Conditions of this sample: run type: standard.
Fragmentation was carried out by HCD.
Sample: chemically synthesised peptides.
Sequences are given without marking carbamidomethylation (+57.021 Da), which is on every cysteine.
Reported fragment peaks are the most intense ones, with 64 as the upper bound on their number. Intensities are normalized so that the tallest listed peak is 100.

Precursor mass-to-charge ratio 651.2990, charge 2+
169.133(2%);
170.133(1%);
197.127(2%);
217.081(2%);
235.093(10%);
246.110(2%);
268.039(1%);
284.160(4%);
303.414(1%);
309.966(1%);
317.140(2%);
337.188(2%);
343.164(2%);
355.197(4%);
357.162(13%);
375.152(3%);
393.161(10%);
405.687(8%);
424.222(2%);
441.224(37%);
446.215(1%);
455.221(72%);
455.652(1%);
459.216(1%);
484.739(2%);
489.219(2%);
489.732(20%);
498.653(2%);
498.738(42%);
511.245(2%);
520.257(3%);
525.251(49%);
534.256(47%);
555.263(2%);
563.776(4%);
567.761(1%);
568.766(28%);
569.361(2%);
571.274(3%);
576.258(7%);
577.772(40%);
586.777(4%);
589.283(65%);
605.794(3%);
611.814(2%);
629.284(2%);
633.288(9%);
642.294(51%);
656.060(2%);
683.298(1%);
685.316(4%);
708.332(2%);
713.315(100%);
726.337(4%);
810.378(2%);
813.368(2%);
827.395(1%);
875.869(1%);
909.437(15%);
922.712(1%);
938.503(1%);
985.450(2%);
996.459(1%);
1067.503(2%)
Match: CRTASHPVSASE, 99%
Mods: only the fixed ones; Chemical formula: C51H84N18O20S; Calculated mass: 1300.5830 Da; Mass error: +0.3 ppm; Cleavages seen: 10 of 11; Measured neutral mass: 1300.583 Da; Residues the ladder does not order: T3-A4
Peaks accounted for: 169.133 -> internal PV-CO, 197.127 -> internal PV, 217.081 -> y2-H2O+, 235.093 -> y2+, 246.110 -> internal SAS, 284.160 -> internal PVS, 317.140 -> b2+, 355.197 -> internal PVSA, 357.162 -> b6++, 375.152 -> y4-H2O+, 393.161 -> y4+, 405.687 -> b7++, 446.215 -> b8-H2O++, 455.221 -> b8++, 489.219 -> b4+, 489.732 -> b9-H2O++, 498.738 -> b9++, 525.251 -> b10-H2O++, 534.256 -> b10++, 568.766 -> b11-H2O++, 571.274 -> y11++, 576.258 -> b5+, 577.772 -> b11++, 589.283 -> y6+, 642.294 -> precursor-H2O++, 685.316 -> a6+, 708.332 -> y7-H2O+, 713.315 -> b6+, 726.337 -> y7+, 810.378 -> b7+, 813.368 -> y8+, 909.437 -> b8+, 985.450 -> y10+, 996.459 -> b9+, 1067.503 -> b10+